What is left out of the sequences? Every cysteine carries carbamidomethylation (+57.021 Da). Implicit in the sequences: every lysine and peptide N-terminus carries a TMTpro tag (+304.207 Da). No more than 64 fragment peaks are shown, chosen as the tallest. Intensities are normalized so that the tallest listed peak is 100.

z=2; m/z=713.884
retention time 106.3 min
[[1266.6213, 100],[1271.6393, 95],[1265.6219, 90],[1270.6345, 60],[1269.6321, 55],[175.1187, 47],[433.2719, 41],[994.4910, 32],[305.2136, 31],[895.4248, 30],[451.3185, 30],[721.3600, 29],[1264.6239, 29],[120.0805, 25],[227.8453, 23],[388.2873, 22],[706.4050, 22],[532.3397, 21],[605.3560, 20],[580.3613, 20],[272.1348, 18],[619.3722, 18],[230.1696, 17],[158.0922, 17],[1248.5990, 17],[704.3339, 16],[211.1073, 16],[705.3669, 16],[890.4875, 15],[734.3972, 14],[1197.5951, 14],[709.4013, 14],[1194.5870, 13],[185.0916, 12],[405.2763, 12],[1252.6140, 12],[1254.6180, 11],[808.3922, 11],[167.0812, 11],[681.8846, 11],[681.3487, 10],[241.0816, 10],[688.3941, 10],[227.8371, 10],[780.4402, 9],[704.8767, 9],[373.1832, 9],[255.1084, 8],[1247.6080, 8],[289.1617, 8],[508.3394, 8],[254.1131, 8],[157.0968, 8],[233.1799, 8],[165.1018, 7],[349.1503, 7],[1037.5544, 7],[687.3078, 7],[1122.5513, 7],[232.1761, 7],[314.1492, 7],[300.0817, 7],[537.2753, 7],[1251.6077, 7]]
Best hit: QVSSPSFTNR
ID confidence: 99%
Molecular formula: C55[13C]7H100N16[15N]2O20
Monoisotopic mass: 1425.7537 Da
Matched intensity: 35%
Backbone bonds with an ion: 8 of 9
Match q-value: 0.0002
Source protein: Leucine zipper protein 1 (LUZP1, Q86V48)
Location: 420-429
Taxon: Homo sapiens
Precursor neutral mass: 1425.753 Da
Order taken from the database: P5-S6
Peak identities: 175.12: y1, 289.16: y2, 537.28: y4, 721.36: y6, 808.39: y7, 895.42: y8, 994.49: y9, 433.27: b1, 532.34: b2, 619.37: b3, 706.41: b4, 890.49: b6, 1037.55: b7, 158.09: y1-NH3, 272.13: y2-NH3, 373.18: y3-NH3, 704.33: y6-NH3, 688.39: b4-H2O, 405.28: a1, 704.88: parent-H2O++, 705.37: parent-NH3++, 120.08: F immonium, 305.21: whole tag

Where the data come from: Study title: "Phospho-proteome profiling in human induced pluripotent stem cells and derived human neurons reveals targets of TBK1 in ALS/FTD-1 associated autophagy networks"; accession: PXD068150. The material is from Homo sapiens. Proteins were proteolysed with trypsin. MS/MS fragmentation: HCD.